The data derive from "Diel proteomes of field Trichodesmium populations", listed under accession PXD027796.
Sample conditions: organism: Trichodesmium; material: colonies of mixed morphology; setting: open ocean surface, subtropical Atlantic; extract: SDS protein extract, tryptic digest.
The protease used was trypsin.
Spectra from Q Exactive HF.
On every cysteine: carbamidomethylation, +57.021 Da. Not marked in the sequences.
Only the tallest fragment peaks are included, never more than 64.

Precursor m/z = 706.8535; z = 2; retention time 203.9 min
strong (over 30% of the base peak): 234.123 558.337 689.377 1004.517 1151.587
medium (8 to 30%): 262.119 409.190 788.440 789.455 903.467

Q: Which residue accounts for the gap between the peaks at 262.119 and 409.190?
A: With a residue mass of 147.068, phenylalanine (F) matches the gap of 147.071.

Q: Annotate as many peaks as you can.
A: a2 234.123 | b2 262.119 | b3 409.190 | y5 558.337 | y6 689.377 | y7 788.440 | y8 903.467 | y9 1004.517 | y10 1151.587

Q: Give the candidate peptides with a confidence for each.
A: NFFTDVMAQALR
Certainty: 0.99
Other candidates: none close